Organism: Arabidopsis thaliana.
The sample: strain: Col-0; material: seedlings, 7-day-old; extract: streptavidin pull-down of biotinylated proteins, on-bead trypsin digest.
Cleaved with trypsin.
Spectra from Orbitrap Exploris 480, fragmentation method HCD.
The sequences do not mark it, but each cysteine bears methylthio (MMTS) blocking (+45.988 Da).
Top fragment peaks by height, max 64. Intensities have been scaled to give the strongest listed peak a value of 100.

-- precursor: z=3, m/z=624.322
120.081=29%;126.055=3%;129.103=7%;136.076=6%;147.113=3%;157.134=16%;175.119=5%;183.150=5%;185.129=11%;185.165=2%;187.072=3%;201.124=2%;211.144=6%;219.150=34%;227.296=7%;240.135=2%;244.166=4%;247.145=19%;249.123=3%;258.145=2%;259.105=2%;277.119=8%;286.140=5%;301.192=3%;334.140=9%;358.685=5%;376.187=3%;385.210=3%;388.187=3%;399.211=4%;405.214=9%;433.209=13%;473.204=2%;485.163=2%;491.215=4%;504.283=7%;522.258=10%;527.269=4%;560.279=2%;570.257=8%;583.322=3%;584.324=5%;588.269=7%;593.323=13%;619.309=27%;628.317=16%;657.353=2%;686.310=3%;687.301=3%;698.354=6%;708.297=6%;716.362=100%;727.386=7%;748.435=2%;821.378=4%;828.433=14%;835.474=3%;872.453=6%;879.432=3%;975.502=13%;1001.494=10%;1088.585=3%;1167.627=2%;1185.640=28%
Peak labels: 120.081 imm F, 157.134 a2, 175.119 y1, 185.129 b2, 259.105 int(SNG), 399.211 y3, 527.269 y4, 593.323 y10^2, 628.317 y5, 657.353 y12^2, 686.310 b8, 727.386 y6, 828.433 y7, 879.432 y17^2, 975.502 y8, 1088.585 y9, 1167.627 y10-H2O, 1185.640 y10
Possible identities:
#1 LAGDSNGAPLFTVTQSHR (prob. 90%)
Modified residues: none
Intensity explained: 31%
Backbone bonds with an ion: 12 of 17
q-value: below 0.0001
Observed mass: 1869.944 Da
Order not shown by the fragments: G3-N6, G7-A8, S16-H17